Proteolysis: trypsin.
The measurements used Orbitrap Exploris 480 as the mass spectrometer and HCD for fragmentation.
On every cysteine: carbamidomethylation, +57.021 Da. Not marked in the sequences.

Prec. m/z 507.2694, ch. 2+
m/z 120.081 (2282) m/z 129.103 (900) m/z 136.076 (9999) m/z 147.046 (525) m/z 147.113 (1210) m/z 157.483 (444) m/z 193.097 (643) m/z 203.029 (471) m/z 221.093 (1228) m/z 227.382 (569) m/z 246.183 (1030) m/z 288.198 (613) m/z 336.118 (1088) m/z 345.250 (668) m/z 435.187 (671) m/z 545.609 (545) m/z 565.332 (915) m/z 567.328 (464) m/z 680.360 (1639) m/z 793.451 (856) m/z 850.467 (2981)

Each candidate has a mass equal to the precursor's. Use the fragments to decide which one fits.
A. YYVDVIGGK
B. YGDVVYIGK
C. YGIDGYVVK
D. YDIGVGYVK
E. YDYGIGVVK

Option: C; peptide: YGIDGYVVK. Counting the matched b and y ions gives 2 for A, 6 for B, 8 for C, 4 for D and 4 for E.

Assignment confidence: 99%
Peak annotations: 129.103 (y(1)-H2O); 136.076 (Y immonium); 147.113 (y(1)); 193.097 (a(2)); 221.093 (b(2)); 246.183 (y(2)); 336.118 (internal-DGY); 345.250 (y(3)); 435.187 (internal-DGYV); 565.332 (y(5)); 680.360 (y(6)); 793.451 (y(7)); 850.467 (y(8))